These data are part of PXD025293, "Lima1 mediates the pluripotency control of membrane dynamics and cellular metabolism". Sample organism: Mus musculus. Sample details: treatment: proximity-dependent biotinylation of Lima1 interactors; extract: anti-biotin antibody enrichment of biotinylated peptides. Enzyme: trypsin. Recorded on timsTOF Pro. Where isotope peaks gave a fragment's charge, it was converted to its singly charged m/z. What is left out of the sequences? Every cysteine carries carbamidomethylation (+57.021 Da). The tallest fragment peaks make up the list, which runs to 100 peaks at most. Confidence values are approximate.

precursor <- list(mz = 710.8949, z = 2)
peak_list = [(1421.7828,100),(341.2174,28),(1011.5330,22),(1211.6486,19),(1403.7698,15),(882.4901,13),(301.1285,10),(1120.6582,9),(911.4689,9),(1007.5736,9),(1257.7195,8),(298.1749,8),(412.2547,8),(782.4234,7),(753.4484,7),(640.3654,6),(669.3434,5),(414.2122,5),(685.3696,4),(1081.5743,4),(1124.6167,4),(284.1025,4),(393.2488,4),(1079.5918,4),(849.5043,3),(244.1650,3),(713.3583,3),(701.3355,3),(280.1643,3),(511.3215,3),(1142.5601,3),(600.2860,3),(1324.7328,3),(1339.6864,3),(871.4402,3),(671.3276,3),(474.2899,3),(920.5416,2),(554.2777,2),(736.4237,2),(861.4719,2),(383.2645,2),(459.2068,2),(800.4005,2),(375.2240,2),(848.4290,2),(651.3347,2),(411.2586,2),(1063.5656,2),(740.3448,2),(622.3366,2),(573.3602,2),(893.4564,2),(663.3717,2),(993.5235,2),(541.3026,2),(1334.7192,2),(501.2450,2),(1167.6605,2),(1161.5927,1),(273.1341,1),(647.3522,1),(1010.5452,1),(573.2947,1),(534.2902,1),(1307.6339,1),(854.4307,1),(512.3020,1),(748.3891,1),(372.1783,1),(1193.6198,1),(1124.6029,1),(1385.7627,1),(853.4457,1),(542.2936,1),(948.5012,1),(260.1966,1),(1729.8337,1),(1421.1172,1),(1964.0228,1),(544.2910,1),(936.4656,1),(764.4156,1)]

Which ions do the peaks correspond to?
  260.1966 y2
  375.2240 y3
  474.2899 y4
  573.3602 y5
  736.4237 y6
  849.5043 y7
  920.5416 y8
  1007.5736 y9
  1120.6582 y10
  1257.7195 y11
  301.1285 b2
  414.2122 b3
  501.2450 b4
  685.3696 b6
  848.4290 b7
  1161.5927 b10
  554.2777 b5-H2O
  273.1341 a2

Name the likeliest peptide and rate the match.
YHISALYVVDLK
Probability correct: 99%

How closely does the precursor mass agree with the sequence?
The calculated m/z is 710.8954, so the error is -0.7 ppm.

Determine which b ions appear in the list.
b2, b3, b4, b6, b7 and b10.

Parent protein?
UDP-glucose:glycoprotein glucosyltransferase 1 (Uggt1, Q6P5E4), residues 1412 to 1423; it is shared, with other genes numbering 1.